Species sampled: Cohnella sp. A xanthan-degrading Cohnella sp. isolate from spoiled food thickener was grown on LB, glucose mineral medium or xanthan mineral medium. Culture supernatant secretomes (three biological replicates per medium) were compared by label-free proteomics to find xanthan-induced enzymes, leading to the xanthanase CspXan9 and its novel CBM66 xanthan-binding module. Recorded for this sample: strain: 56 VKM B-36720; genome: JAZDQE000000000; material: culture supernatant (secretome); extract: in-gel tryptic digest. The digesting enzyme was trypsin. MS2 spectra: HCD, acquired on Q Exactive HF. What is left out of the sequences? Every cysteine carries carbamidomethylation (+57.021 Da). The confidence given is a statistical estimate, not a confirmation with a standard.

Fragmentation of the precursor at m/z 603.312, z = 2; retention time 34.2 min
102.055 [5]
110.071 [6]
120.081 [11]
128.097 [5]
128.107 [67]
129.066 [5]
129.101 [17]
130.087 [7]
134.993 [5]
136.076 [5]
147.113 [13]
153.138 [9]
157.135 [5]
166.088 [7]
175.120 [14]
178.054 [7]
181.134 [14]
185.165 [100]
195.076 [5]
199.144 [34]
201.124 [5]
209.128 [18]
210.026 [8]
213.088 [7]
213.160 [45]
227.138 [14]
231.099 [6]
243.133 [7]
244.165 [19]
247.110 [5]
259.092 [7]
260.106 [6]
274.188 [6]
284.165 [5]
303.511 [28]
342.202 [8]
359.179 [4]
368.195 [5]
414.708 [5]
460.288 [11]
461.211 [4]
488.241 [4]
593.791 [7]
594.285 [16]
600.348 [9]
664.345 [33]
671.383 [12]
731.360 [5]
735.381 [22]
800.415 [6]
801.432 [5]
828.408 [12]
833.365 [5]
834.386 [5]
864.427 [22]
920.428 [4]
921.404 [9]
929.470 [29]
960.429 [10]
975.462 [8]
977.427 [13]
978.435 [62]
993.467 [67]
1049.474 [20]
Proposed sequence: VIEEAGM[Oxidation]SVVR (0.99)
PTMs: oxidation on M7
Bonds covered: 8 of 10
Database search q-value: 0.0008
Observed mass: 1204.609 Da
Order not fixed by the main ion series: V1-I2, G6-M7
Identified fragments: Imm-E (102.055), y1 (175.120), a2 (185.165), b2 (213.160), y2 (274.188), b3 (342.202), y7++ (368.195), y4 (460.288), y6-CH4SO (600.348), y6 (664.345), y7-CH4SO (671.383), y7 (735.381), b8 (833.365), y8 (864.427), y9-CH4SO (929.470), y9-H2O (975.462), y9 (993.467)